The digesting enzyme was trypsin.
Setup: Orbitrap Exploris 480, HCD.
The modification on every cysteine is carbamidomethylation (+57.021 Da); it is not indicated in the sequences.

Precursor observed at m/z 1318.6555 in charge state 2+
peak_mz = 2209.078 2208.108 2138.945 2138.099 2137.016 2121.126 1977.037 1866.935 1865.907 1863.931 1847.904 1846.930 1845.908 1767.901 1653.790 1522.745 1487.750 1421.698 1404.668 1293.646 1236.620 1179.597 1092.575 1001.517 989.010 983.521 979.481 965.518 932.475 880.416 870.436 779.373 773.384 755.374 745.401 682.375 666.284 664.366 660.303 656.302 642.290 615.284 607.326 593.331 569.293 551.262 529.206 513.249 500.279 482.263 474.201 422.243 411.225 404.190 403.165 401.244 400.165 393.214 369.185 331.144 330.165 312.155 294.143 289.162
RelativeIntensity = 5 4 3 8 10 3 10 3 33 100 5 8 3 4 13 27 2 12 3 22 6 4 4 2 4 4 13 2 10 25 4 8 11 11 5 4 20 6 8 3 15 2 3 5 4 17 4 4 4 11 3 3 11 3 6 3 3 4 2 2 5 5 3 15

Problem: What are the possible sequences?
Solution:
1. ELSVACLPLMTQGGSIVTLDFDNR - high, 99%

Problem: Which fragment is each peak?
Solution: 289.162 -> y2, 312.155 -> b3-H2O, 330.165 -> b3, 331.144 -> internal VAC, 404.190 -> y3, 411.225 -> b4-H2O, 482.263 -> b5-H2O, 500.279 -> b5, 551.262 -> y4, 642.290 -> b6-H2O, 660.303 -> b6, 666.284 -> y5, 755.374 -> b7-H2O, 773.384 -> b7, 779.373 -> y6, 870.436 -> b8, 880.416 -> y7, 932.475 -> y17++, 965.518 -> b9-H2O, 979.481 -> y8, 983.521 -> b9, 989.010 -> y18++, 1092.575 -> y9, 1179.597 -> y10, 1236.620 -> y11, 1293.646 -> y12, 1404.668 -> y13-NH3, 1421.698 -> y13, 1522.745 -> y14, 1653.790 -> y15, 1845.908 -> y17-H2O, 1846.930 -> y17-NH3, 1863.931 -> y17, 1977.037 -> y18, 2137.016 -> y19, 2208.108 -> y20